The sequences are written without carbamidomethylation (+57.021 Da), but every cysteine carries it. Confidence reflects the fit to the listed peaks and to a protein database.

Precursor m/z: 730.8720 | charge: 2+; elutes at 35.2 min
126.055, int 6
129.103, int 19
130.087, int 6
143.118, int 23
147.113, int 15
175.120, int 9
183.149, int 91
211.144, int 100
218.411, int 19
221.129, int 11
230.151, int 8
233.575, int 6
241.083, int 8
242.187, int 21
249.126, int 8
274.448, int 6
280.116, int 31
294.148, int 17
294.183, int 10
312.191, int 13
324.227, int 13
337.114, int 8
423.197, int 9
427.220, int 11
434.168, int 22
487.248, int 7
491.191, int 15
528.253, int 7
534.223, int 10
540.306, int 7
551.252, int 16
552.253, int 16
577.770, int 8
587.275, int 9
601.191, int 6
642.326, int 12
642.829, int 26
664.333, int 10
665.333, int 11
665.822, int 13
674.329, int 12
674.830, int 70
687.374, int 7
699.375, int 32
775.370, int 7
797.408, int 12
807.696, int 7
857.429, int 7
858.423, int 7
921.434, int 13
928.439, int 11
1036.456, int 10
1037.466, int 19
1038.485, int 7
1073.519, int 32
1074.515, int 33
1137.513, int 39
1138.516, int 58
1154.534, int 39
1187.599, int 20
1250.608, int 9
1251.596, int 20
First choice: LPITDEQIQEM[Oxidation]K
Match confidence: 99%
Could also be: n/a
Mods: oxidation on M11
Formula: C62H105N15O23S
Precursor mass error: +4.5 ppm
Intensity explained: 49%
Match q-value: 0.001
Species: Homo sapiens
Precursor neutral mass: 1459.729 Da
Residues whose order the peaks leave open: E6-Q7
Fragment annotation:
y1-18: 129.10
y1-17: 130.09
y1: 147.11
a2: 183.15
b2: 211.14
y2-64: 230.15
y2: 294.15
PIT-18 internal: 294.18
PIT internal: 312.19
b3: 324.23
y3: 423.20
PITD internal: 427.22
y4-17: 534.22
b5: 540.31
y4: 551.25
y11-64(2+): 642.33
y5: 664.33
y11-18(2+): 665.33
y11-17(2+): 665.82
y11(2+): 674.33
y6-17: 775.37
b7: 797.41
y7: 921.43
y8: 1036.46
y9-64: 1073.52
y9-64 isotope: 1074.52
y9: 1137.51
y10: 1250.61

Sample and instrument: Sample from Homo sapiens. Digestion protease: trypsin. MS2 spectra: HCD, acquired on Q Exactive.